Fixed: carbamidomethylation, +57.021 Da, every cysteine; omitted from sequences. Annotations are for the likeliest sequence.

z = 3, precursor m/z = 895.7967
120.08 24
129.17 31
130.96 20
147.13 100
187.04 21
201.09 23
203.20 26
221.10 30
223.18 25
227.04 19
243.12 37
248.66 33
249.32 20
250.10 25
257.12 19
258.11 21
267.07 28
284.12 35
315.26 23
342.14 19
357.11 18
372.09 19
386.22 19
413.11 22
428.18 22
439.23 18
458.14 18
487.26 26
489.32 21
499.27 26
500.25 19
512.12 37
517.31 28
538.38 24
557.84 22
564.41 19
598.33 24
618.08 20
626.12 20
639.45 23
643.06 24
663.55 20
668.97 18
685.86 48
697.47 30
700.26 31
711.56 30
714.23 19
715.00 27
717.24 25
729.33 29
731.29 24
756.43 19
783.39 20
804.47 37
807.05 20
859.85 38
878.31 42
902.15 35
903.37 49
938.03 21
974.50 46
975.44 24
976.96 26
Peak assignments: 147.13 (y1 +K); 517.31 (y5); 804.47 (y8 +SSL); 903.37 (y9 +V); 974.50 (y10 +A); 187.04 (b2 +GE); 428.18 (b4 +QI); 700.26 (b7 +NSA); 685.86 (b13++); 807.05 (b15++ +NQ); 243.12 (y2-NH3); 499.27 (y5-H2O); 975.44 (y10 13C)
Peptide call: GEQINSAALPEMENQVAVSSLSAVIK, 0.90
Calculated mass: 2684.3691 Da
Explained intensity: 28%
Bond coverage: 10 of 25
Order not shown by the fragments: G1-E2, Q3-I4, N5-A7, A8-E13, N14-Q15, S19-L21, S22-I25

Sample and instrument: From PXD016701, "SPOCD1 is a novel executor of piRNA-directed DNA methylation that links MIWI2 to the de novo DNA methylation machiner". Derived from Mus musculus. The peptides result from digestion with trypsin. The peptide ions were fragmented by HCD; the mass spectrometer was Orbitrap Fusion Lumos. Expect fragment mass errors of up to 0.5 m/z.